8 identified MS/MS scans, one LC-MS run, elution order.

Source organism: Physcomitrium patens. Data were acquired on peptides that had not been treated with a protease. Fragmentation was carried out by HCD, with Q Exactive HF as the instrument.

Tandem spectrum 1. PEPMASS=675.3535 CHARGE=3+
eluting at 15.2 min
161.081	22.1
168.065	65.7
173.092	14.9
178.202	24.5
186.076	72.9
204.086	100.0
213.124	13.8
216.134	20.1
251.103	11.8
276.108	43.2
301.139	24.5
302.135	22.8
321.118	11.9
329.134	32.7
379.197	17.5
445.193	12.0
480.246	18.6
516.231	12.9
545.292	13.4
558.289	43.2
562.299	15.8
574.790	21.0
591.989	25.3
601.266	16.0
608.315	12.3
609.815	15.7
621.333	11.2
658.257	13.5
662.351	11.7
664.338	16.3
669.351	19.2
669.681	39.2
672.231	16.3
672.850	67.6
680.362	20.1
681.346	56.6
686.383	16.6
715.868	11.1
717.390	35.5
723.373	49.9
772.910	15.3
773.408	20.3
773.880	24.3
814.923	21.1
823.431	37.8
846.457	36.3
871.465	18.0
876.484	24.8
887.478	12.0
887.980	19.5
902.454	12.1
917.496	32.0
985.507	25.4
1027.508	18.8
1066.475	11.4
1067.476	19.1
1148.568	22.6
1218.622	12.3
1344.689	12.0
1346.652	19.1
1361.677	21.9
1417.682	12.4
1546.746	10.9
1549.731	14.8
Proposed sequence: YSKTVTPVYNGQKPKAEN
Est. probability: 0.99
Mods: none
Calculated monoisotopic mass: 2023.0375 Da
Matched intensity: 41%
Bonds covered: 11 of 17
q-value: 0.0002
Neutral mass: 2023.039 Da
Residues whose order the peaks leave open: Y1-S2, P7-V8, G11-Q12, P14-K15, A16-N18
Peaks accounted for: b2+ 251.103, b3+ 379.197, b4+ 480.246, y5+ 558.289, y10++ 574.790, y16+++ 591.989, b6-H2O+ 662.351, y12-NH3++ 664.338, prec-H2O+++ 669.351, prec-NH3+++ 669.681, y12++ 672.850, b6+ 680.362, y6+ 686.383, y13++ 723.373, y14++ 772.910, b14-H2O++ 773.408, y15-NH3++ 814.923, y15++ 823.431, b15++ 846.457, y8+ 871.465, b8+ 876.484, y16++ 887.478, y16++ isotope 887.980, y9+ 985.507, y10+ 1148.568, y12+ 1344.689

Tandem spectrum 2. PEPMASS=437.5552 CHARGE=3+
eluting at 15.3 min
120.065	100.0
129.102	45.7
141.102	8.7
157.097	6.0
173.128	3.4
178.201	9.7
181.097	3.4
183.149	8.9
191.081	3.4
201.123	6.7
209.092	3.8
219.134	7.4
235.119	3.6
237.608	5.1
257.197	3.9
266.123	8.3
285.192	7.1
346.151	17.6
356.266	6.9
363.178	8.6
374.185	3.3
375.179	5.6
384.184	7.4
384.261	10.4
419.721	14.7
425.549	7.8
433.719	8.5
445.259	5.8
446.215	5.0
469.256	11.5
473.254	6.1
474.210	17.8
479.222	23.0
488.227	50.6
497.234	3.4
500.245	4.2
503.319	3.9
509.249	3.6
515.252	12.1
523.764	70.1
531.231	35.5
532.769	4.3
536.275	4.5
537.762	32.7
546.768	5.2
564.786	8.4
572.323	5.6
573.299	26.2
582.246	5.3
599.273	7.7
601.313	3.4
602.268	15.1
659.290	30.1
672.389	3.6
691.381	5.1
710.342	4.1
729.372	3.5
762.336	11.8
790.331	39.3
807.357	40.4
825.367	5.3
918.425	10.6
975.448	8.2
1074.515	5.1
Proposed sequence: EPHQGAGMKGVVT
Est. probability: 0.90
Mods: none
Calculated monoisotopic mass: 1309.6449 Da
Matched intensity: 57%
Bonds covered: 5 of 12
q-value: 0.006
Neutral mass: 1309.644 Da
Residues whose order the peaks leave open: E1-A6, G7-M8, K9-G10
Peaks accounted for: y1+ 120.065, int(GV-CO) 129.102, int(GV) 157.097, y2-H2O+ 201.123, b2-H2O+ 209.092, y2+ 219.134, int(PH) 235.119, b4-H2O++ 237.608, b5-H2O++ 266.123, int(KGV) 285.192, b3-H2O+ 346.151, int(PHQ) 363.178, int(GMKG) 374.185, int(KGVV) 384.261, b4-H2O+ 474.210, b10-H2O++ 488.227, b10++ 497.234, y5+ 503.319, b5-H2O+ 531.231, b11-H2O++ 537.762, b11++ 546.768, b6-H2O+ 602.268, b7-H2O+ 659.290, y7+ 691.381, b8-H2O+ 790.331, b9-H2O+ 918.425, b10-H2O+ 975.448, b11-H2O+ 1074.515

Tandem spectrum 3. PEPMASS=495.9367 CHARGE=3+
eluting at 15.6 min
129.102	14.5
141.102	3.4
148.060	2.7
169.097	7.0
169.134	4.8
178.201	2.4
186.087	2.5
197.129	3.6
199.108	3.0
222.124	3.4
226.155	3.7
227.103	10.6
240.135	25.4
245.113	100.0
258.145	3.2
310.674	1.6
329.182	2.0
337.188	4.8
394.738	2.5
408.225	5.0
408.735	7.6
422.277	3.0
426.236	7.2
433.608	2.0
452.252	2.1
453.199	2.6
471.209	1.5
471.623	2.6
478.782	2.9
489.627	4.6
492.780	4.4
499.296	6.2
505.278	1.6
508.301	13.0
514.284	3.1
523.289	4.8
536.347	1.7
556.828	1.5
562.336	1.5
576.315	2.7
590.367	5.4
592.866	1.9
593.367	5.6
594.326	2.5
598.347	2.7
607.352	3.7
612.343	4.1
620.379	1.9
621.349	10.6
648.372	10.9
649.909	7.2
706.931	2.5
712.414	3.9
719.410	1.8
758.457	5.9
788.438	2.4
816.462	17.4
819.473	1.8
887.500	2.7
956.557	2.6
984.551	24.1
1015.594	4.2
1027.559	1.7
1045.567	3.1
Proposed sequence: EKPAPAPKPVPEPE
Est. probability: 0.99
Mods: none
Calculated monoisotopic mass: 1484.7875 Da
Matched intensity: 62%
Bonds covered: 9 of 13
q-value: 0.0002
Neutral mass: 1484.788 Da
Residues whose order the peaks leave open: E1-K2, P3-A4, P7-K8, P9-V10
Peaks accounted for: y1+ 148.060, b3-H2O++ 169.097, int(PV-CO) 169.134, int(PV) 197.129, int(KP) 226.155, y2-H2O+ 227.103, b2-H2O+ 240.135, y2+ 245.113, b2+ 258.145, b3-H2O+ 337.188, b4-H2O+ 408.225, int(PKPV) 422.277, b4+ 426.236, y4-H2O+ 453.199, y4+ 471.209, b10-H2O++ 499.296, b5-H2O+ 505.278, b10++ 508.301, b5+ 523.289, b11++ 556.828, int(PAPAPK) 562.336, b6-H2O+ 576.315, int(PAPKPV) 590.367, b6+ 594.326, b12-H2O++ 612.343, b12++ 621.349, int(PKPVPE) 648.372, b8+ 819.473, b10+ 1015.594

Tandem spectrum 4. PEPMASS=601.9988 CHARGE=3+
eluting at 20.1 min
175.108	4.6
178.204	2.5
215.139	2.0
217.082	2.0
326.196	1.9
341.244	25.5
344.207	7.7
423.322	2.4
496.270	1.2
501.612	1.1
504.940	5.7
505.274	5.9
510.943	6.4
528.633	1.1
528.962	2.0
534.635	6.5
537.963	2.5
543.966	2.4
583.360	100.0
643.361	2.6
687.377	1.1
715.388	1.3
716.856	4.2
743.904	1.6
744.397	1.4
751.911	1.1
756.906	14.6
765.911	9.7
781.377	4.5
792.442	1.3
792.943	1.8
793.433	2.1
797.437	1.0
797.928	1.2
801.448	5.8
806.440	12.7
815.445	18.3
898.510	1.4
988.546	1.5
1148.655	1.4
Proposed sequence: KALRLSGGDHIHSGTVVG
Est. probability: 0.90
Mods: none
Calculated monoisotopic mass: 1802.9751 Da
Matched intensity: 24%
Bonds covered: 6 of 17
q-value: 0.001
Neutral mass: 1802.975 Da
Residues whose order the peaks leave open: K1-D9, H10-I11, S13-G14, V17-G18
Peaks accounted for: y2+ 175.108, b12++ 643.361, b14++ 715.388, b15-H2O++ 756.906, b15++ 765.911, b16-H2O++ 806.440, b16++ 815.445, b9+ 898.510, b11+ 1148.655

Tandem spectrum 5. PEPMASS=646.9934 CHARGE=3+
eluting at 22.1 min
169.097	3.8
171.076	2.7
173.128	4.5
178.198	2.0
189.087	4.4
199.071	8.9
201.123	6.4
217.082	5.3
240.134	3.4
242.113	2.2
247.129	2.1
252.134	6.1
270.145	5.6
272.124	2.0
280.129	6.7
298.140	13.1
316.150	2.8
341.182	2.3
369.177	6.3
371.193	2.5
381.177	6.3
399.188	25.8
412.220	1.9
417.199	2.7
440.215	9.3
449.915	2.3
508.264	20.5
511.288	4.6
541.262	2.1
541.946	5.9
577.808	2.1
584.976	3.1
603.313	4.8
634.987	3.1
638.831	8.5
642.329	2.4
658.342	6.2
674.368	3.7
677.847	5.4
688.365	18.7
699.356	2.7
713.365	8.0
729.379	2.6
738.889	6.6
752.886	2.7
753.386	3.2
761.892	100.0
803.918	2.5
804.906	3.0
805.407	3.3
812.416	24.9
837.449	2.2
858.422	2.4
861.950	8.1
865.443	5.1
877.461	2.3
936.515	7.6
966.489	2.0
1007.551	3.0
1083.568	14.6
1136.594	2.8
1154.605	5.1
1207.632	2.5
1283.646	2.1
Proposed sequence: ESVTPAAEAPKEAPKDAVE
Est. probability: 0.99
Mods: none
Calculated monoisotopic mass: 1937.9582 Da
Matched intensity: 71%
Bonds covered: 12 of 18
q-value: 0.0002
Neutral mass: 1937.958 Da
Residues whose order the peaks leave open: E1-S2, P10-K11, P14-A17, V18-E19
Peaks accounted for: int(PA) 169.097, int(VT-CO) 173.128, a2+ 189.087, b2-H2O+ 199.071, int(VT) 201.123, b2+ 217.082, int(PAA) 240.134, y2+ 247.129, int(TPA-H2O) 252.134, int(TPA) 270.145, int(AAE) 272.124, b3-H2O+ 298.140, b3+ 316.150, int(PKD) 341.182, int(PAAE) 369.177, b4-H2O+ 399.188, int(APKD) 412.220, b4+ 417.199, int(PAAEA) 440.215, int(PKDAV) 511.288, y16+++ 541.946, y11++ 577.808, y12++ 642.329, y6+ 658.342, y13++ 677.847, y14++ 713.365, y7+ 729.379, y15-H2O++ 752.886, y15-H2O++ isotope 753.386, y15++ 761.892, y16++ 812.416, y8+ 858.422, y17++ 861.950, y10+ 1083.568, y11-H2O+ 1136.594, y11+ 1154.605, y12+ 1283.646

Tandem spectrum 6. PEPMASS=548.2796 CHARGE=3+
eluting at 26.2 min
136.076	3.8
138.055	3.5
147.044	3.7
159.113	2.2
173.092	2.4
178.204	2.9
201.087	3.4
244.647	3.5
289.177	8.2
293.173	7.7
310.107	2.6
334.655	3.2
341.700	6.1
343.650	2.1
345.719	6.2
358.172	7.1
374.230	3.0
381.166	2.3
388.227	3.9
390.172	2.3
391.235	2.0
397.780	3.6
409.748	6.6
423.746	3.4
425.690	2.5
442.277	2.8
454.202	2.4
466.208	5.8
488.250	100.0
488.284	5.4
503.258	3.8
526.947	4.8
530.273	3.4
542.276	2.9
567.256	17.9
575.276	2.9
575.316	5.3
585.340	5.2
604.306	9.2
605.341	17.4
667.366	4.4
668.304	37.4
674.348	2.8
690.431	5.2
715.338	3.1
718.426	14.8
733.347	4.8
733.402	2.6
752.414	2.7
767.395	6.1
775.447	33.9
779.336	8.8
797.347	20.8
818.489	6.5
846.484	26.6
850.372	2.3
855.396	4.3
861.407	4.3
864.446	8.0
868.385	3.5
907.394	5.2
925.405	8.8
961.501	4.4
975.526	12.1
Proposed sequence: SVRVYLGAETTRSM[Oxidation]G
Est. probability: 0.99
Mods: oxidation on M14
Calculated monoisotopic mass: 1641.8145 Da
Matched intensity: 77%
Bonds covered: 9 of 14
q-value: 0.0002
Neutral mass: 1641.817 Da
Residues whose order the peaks leave open: S1-V4, S13-G15
Peaks accounted for: Y immonium 136.076, a2+ 159.113, int(AE-CO) 173.092, int(AE) 201.087, y3+ 310.107, y6++ 334.655, b7++ 388.227, y7-H2O++ 390.172, b8++ 423.746, y8-H2O++ 425.690, b4+ 442.277, y9-H2O++ 454.202, y4+ 466.208, int(ETTR) 488.250, y5-CH4SO+ 503.258, prec-CH4SO+++ 526.947, b10-NH3++ 530.273, prec-H2O+++ 542.276, y5+ 567.256, y6-CH4SO+ 604.306, b5+ 605.341, b12++ 667.366, y6+ 668.304, a6+ 690.431, b6+ 718.426, y7-CH4SO+ 733.347, b7+ 775.447, y7-H2O+ 779.336, y7+ 797.347, a8+ 818.489, b8+ 846.484, y8-H2O+ 850.372, y9-CH4SO+ 861.407, y8+ 868.385, y9-H2O+ 907.394, y9+ 925.405, b9+ 975.526

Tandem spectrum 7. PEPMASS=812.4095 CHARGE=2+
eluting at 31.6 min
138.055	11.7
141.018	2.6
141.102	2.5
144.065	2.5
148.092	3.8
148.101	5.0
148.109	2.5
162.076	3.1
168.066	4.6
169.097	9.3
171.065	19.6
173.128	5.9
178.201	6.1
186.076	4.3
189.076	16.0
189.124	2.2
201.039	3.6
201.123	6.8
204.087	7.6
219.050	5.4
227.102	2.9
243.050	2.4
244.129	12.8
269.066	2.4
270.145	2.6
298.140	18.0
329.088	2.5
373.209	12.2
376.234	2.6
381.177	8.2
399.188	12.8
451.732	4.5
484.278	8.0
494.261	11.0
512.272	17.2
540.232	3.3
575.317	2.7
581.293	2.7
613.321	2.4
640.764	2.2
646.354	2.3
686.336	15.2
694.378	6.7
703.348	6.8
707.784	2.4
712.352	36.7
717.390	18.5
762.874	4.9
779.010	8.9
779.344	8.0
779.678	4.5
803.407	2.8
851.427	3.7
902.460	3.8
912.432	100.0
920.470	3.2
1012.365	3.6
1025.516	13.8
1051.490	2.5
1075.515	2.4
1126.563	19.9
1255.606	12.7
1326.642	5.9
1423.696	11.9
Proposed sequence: VTPAETLPEPSEPEK
Est. probability: 0.99
Mods: none
Calculated monoisotopic mass: 1622.8039 Da
Matched intensity: 60%
Bonds covered: 9 of 14
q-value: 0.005
Neutral mass: 1622.804 Da
Residues whose order the peaks leave open: P8-E9, P10-E12, P13-K15
Peaks accounted for: int(PA-CO) 141.102, int(PA) 169.097, a2+ 173.128, b2+ 201.123, int(PE) 227.102, int(TPA) 270.145, int(PAE) 298.140, y3+ 373.209, y7-H2O++ 399.188, int(PAETL) 512.272, int(PEPSE) 540.232, b6-H2O+ 581.293, y6+ 686.336, b7-H2O+ 694.378, y13-H2O++ 703.348, y13++ 712.352, y14++ 762.874, prec-H2O++ 803.407, y8+ 912.432, b9-H2O+ 920.470, y9+ 1025.516, y10+ 1126.563, y11+ 1255.606, y12+ 1326.642, y13+ 1423.696

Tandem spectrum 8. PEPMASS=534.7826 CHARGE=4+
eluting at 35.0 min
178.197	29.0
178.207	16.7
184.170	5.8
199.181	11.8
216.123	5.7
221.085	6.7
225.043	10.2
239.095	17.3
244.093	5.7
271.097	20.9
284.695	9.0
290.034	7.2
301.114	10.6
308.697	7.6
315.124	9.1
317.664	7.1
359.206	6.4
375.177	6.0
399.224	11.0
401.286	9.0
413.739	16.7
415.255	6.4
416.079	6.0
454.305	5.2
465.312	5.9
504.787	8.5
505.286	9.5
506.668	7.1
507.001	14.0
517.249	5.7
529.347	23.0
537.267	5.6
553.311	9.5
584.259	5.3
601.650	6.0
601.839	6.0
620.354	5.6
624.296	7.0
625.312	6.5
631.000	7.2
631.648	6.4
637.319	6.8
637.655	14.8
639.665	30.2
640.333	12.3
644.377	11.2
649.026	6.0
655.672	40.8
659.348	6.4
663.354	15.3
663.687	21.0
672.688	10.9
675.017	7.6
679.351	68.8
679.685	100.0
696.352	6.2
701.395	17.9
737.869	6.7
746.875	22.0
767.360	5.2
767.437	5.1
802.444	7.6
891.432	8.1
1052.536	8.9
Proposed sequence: IIKGTMTTTHSYTGDQRLL
Est. probability: 0.99
Mods: none
Calculated monoisotopic mass: 2135.1045 Da
Matched intensity: 20%
Bonds covered: 11 of 18
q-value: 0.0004
Neutral mass: 2135.101 Da
Residues whose order the peaks leave open: G4-M6, T8-H10, S11-Y12, R17-L19
Peaks accounted for: a2+ 199.181, y3+ 401.286, y4+ 529.347, y17+++ 637.319, y17+++ isotope 637.655, b6+ 644.377, y18+++ 675.017, y12++ 696.352, y6+ 701.395, b14-H2O++ 737.869, b14++ 746.875, y7+ 802.444, y16++ 891.432, y9+ 1052.536